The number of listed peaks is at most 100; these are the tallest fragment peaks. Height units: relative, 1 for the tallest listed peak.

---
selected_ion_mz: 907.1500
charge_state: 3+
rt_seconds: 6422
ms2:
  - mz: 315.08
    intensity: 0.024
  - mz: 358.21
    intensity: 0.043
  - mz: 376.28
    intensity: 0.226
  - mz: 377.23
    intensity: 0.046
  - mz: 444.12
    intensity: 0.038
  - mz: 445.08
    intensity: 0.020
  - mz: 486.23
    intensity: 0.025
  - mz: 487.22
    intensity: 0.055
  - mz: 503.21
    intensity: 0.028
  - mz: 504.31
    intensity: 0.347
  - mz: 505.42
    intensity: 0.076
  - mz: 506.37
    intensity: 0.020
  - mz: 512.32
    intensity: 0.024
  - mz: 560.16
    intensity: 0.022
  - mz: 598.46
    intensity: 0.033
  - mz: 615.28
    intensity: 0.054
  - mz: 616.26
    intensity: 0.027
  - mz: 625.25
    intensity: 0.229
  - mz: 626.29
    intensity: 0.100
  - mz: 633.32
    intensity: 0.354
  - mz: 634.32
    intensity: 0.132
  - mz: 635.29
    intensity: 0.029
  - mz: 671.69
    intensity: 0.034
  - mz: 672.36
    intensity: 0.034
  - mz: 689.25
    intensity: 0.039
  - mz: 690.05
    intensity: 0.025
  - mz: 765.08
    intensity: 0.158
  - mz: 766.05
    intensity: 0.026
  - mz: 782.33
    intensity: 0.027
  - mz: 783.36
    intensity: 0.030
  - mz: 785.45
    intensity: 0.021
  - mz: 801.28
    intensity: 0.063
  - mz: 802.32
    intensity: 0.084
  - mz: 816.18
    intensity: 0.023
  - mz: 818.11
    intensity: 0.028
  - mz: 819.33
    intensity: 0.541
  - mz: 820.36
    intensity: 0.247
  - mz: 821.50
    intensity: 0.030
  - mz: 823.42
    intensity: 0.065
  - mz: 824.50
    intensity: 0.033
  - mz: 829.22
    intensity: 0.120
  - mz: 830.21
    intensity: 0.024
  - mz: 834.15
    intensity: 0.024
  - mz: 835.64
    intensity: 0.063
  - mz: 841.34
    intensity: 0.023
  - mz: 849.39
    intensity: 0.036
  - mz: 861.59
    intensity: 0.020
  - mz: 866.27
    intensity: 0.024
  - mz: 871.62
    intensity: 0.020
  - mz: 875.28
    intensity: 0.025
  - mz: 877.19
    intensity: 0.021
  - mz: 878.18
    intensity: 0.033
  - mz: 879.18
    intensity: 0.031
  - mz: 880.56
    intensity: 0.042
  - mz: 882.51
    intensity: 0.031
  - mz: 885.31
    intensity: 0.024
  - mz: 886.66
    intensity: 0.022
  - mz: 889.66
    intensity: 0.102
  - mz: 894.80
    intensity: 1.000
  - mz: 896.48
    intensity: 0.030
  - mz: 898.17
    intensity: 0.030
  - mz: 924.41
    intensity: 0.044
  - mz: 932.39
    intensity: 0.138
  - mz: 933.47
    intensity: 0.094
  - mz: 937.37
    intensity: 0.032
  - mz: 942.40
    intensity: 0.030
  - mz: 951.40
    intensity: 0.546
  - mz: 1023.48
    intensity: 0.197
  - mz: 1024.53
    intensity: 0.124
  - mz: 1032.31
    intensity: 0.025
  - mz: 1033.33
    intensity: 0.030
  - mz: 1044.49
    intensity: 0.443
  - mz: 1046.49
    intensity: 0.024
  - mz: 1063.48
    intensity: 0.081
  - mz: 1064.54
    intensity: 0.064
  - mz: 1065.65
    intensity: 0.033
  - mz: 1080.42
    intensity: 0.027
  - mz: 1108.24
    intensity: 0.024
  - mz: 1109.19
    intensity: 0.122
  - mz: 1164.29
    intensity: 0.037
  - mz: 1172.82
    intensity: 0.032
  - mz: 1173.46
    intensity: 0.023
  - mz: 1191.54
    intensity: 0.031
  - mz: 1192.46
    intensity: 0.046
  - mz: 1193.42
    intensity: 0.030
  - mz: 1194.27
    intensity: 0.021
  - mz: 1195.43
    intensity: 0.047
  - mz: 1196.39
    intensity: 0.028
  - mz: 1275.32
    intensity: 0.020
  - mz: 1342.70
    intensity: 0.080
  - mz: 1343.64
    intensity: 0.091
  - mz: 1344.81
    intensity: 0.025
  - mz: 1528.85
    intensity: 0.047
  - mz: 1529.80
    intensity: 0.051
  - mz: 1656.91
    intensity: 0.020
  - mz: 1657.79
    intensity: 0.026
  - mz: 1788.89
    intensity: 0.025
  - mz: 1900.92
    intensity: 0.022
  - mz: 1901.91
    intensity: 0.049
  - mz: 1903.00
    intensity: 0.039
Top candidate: [+229.1629]-QGPLPTTVGDFWQMIWEQK[+229.1629]
Reliability: 99%
Modified residues: a TMT 6/10/11-plex tag on the N-terminus and a TMT 6/10/11-plex tag on K19; Chemical formula: C121[13C]8H193N27[15N]2O33S; Calculated mass: 2718.4245 Da; Mass error: +1.3 ppm; Matched intensity: 74%; Bond coverage: 15 of 18; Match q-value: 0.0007; From protein: Tyrosine-protein phosphatase non-receptor type 13 (PTPN13, Q12923)
Matched peaks: 376.28 y1; 377.23 y1 M+1; 486.23 y2-H2O; 487.22 y2-NH3; 504.31 y2; 505.42 y2 M+1; 512.32 b3; 598.46 b10^2; 615.28 y3-H2O; 625.25 b4; 626.29 b4 M+1; 633.32 y3; 634.32 y3 M+1; 765.08 b12^2; 801.28 y4-H2O; 802.32 y4-NH3; 819.33 y4; 823.42 b6; 824.50 b6 M+1; 829.22 b13^2; 889.66 y12-H2O^2; 894.80 b14^2; 924.41 b7; 932.39 y5; 933.47 y5 M+1; 951.40 b15^2; 1023.48 b8; 1024.53 b8 M+1; 1044.49 b16^2; 1046.49 y6-NH3; 1063.48 y6; 1064.54 y6 M+1; 1080.42 b9; 1191.54 y7; 1195.43 b10; 1196.39 b10 M+1; 1342.70 b11; 1528.85 b12; 1529.80 b12 M+1; 1656.91 b13; 1900.92 b15

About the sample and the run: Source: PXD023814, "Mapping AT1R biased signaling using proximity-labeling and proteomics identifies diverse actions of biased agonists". The sample under study is from Homo sapiens. Proteins were digested with trypsin. Ion dissociation was performed by CID. Fragments were measured at unit resolution, so match them within 0.5 m/z.